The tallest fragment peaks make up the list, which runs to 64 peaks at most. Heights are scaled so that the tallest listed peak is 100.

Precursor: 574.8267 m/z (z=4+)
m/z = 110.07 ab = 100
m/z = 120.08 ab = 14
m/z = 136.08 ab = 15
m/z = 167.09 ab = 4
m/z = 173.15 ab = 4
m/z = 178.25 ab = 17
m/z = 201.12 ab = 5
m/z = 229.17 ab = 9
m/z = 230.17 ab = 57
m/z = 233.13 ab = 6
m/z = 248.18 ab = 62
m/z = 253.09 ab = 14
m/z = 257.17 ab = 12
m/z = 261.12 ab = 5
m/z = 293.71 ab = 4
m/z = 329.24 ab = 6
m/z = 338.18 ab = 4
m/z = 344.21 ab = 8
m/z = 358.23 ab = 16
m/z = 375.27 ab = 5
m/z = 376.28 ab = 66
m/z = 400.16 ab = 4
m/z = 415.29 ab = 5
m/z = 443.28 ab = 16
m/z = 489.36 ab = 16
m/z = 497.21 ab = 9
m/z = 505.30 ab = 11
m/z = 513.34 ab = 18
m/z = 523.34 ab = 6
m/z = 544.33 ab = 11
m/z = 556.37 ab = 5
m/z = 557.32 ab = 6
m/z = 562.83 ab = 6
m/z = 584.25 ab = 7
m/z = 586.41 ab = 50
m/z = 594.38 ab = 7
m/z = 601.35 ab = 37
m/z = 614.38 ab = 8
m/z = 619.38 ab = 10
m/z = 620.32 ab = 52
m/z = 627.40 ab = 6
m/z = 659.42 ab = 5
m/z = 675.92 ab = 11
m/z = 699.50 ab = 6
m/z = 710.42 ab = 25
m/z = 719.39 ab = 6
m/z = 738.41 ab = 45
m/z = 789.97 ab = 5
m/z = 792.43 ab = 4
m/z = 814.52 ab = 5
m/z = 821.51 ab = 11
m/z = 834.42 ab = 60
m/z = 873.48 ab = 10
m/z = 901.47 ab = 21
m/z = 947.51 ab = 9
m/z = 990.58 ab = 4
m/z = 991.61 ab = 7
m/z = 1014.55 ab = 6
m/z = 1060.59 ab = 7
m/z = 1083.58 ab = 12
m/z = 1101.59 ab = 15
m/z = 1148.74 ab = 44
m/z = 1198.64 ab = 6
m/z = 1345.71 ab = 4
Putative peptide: (+229.16)-NVTGHYISPFHDIPLK(+229.16)
Confidence: very high
Mods: a TMT 6/10/11-plex tag on the N-terminus and a TMT 6/10/11-plex tag on K16
Formula: C102[13C]8H168N24[15N]2O27
Mass error: -0.2 ppm
Share of listed intensity explained: 56%
Cleavages seen: 15 of 15
Fragment matches: 110.07 -> Imm-H | 376.28 -> y1+ | 230.17 -> whole tag | 586.41 -> y3+ | 738.41 -> b5+ | 601.35 -> b4+ | 710.42 -> a5+ | 901.47 -> b6+ | 489.36 -> y2+ | 443.28 -> b2+ | 136.08 -> Imm-Y | 1101.59 -> b8+ | 253.09 -> internal HD | 120.08 -> Imm-F | 1083.58 -> b8-H2O+ | 544.33 -> b3+ | 873.48 -> a6+ | 497.21 -> internal PFHD | 344.21 -> b1+ | 1014.55 -> b7+ | 1198.64 -> b9+ | 699.50 -> y4+ | 415.29 -> a2+ | 814.52 -> y5+ | 201.12 -> internal VT | 293.71 -> y3++ | 400.16 -> internal FHD | 1345.71 -> b10+

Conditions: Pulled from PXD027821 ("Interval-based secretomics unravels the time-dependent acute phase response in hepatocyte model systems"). Sample origin: Homo sapiens. Conditions of this sample: material: secretome (cell culture supernatant). Digestion protease: trypsin. Spectra were acquired on Q Exactive.